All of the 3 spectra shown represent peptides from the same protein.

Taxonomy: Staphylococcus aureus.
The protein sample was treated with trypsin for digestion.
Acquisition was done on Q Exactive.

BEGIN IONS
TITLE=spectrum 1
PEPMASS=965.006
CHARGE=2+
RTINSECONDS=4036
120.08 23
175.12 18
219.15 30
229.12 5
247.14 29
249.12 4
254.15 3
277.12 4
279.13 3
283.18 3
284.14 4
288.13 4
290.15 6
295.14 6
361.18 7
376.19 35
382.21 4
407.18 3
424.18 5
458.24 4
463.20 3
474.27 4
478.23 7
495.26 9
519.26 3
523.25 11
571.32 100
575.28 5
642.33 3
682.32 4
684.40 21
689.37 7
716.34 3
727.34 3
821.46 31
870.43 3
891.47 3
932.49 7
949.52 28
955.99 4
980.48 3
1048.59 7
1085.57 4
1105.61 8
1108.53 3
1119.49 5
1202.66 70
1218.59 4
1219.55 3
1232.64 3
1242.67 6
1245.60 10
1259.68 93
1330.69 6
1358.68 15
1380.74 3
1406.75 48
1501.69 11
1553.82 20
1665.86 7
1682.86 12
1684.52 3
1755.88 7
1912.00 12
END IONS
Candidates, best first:
  FVEFFGPGVQHLPLADR	near certain, 99%
Identified fragments: 120.08 imm. F | 175.12 y1 | 219.15 a2 | 229.12 int. VE | 247.14 b2 | 249.12 int. EF-28 | 254.15 int. PGV | 277.12 int. EF | 290.15 y2 | 295.14 int. FF | 361.18 y3 | 376.19 b3 | 382.21 int. PGVQ | 424.18 int. EFF | 474.27 y4 | 495.26 a4 | 519.26 int. PGVQH | 523.25 b4 | 571.32 y5 | 684.40 y6 | 727.34 b6 | 821.46 y7 | 891.47 y16^2 | 932.49 y8-17 | 949.52 y8 | 955.99 prec-18^2 | 980.48 b9 | 1048.59 y9 | 1105.61 y10 | 1202.66 y11 | 1245.60 b11 | 1259.68 y12 | 1330.69 a12 | 1358.68 b12 | 1406.75 y13 | 1553.82 y14 | 1682.86 y15

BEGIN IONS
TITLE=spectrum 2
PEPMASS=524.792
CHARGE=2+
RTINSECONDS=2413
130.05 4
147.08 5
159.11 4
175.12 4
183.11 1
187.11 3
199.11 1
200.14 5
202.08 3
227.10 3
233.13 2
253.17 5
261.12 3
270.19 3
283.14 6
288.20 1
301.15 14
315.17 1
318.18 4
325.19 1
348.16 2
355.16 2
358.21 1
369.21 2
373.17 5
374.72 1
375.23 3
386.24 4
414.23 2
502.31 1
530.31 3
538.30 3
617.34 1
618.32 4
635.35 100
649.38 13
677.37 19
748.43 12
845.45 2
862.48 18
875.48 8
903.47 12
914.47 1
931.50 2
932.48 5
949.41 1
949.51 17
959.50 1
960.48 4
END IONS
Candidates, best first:
  VSNLPYSIR	near certain, 99%
Identified fragments: 159.11 a2 | 175.12 y1 | 187.11 b2 | 202.08 int. SN | 233.13 int. PY-28 | 261.12 int. PY | 270.19 y2-18 | 283.14 b3-18 | 288.20 y2 | 301.15 b3 | 315.17 int. SNL | 318.18 y5^2 | 348.16 int. PYS | 358.21 y3-17 | 374.72 y6^2 | 375.23 y3 | 386.24 a4 | 414.23 b4 | 538.30 y4 | 617.34 y5-18 | 618.32 y5-17 | 635.35 y5 | 748.43 y6 | 845.45 y7-17 | 862.48 y7 | 931.50 y8-18 | 932.48 y8-17 | 949.51 y8

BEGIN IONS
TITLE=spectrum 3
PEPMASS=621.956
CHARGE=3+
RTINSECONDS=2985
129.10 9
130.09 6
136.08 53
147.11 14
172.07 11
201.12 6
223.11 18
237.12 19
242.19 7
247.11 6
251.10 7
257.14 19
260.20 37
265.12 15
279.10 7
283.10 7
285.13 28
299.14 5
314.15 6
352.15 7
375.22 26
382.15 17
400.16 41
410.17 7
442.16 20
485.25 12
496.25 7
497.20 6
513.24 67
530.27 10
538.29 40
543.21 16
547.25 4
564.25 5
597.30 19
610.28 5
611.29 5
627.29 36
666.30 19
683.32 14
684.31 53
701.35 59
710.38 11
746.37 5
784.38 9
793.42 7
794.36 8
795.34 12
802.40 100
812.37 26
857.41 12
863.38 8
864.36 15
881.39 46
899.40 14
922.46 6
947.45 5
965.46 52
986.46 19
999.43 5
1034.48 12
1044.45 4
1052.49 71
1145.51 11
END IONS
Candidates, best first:
  HFDLNGQSYTYYDLK	near certain, 99%
Identified fragments: 129.10 y1-18 | 130.09 y1-17 | 136.08 imm. Y | 147.11 y1 | 172.07 int. NG | 223.11 int. SY-28 | 237.12 int. YT-28 | 242.19 y2-18 | 247.11 int. YT-18 | 251.10 int. SY | 257.14 a2 | 260.20 y2 | 265.12 int. YT | 279.10 int. YD | 285.13 b2 | 314.15 b5^2 | 352.15 int. SYT | 375.22 y3 | 382.15 b3-18 | 400.16 b3 | 442.16 int. YYD | 485.25 a4 | 513.24 b4 | 538.29 y4 | 543.21 int. TYYD | 610.28 y10-18^2 | 627.29 b5 | 666.30 b6-18 | 684.31 b6 | 701.35 y5 | 784.38 y6-18 | 794.36 b7-18 | 795.34 b7-17 | 802.40 y6 | 812.37 b7 | 881.39 b8-18 | 899.40 b8 | 947.45 y7-18 | 965.46 y7 | 1034.48 y8-18 | 1044.45 b9-18 | 1052.49 y8 | 1145.51 b10-18

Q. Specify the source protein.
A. Aconitate hydratase A (acnA, P63433).

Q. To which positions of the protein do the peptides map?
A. HFDLNGQSYTYYDLK (12-26), VSNLPYSIR (36-44), FVEFFGPGVQHLPLADR (284-300).

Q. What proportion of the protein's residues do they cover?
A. 41 of its 901 residues (5%).